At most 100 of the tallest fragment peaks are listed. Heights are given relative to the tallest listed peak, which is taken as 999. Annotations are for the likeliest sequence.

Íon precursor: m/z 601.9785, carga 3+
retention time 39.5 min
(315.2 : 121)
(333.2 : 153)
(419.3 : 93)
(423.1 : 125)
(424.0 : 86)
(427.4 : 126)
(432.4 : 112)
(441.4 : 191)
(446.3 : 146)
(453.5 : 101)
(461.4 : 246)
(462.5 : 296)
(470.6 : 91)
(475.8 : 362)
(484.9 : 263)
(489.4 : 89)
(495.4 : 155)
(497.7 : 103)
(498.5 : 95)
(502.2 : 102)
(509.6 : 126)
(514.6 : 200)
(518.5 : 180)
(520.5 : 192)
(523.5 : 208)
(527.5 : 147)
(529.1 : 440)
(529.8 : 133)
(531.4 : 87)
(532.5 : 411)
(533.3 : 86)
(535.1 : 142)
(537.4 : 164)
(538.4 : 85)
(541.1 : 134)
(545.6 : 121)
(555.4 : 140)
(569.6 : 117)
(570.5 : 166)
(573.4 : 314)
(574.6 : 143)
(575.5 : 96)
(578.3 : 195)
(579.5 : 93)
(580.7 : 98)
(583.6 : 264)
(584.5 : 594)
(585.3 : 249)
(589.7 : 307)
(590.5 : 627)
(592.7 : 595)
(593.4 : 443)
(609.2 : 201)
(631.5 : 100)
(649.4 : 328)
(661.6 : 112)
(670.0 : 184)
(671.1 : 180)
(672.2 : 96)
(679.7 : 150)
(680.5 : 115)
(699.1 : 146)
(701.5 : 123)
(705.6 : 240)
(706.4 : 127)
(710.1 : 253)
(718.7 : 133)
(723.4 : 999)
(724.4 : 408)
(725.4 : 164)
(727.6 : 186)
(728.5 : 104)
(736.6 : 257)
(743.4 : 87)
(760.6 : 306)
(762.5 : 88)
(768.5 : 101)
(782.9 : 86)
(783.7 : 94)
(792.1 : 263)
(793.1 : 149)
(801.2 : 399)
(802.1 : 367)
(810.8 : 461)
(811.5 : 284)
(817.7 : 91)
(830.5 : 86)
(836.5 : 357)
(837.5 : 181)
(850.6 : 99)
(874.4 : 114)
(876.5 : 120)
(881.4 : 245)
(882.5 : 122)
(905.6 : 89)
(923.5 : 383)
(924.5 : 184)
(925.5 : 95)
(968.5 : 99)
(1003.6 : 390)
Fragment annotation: y(3) at 333.2, b(10)²⁺ at 441.4, y(4) at 446.3, b(11)²⁺ at 484.9, y(12)²⁺ at 583.6, y(5) at 609.2, y(6) at 723.4, y(6) M+1 at 724.4, b(15)²⁺ at 736.6, b(16)²⁺ at 801.2, y(7) at 836.5, y(7) M+1 at 837.5, b(10) at 881.4, b(10) M+1 at 882.5, y(8) at 923.5, y(8) M+1 at 924.5, b(11) at 968.5
Peptide: ISHISTGGGASLNYLEGK (confident, 99%)
Chemical formula: C78H126N22O27 | Precursor error: -1.4 ppm | Share of listed intensity explained: 24% | Backbone bonds with an ion: 8 of 17 | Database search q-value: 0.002 | Precursor neutral mass: 1802.914 Da | Order not shown by the fragments: I1-T6, G7-A10, G17-K18

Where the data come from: The peptides result from digestion with trypsin. Fragmentation was carried out by CID, with LTQ Orbitrap Velos as the instrument. The fragment scans are low resolution (about ±0.5 m/z).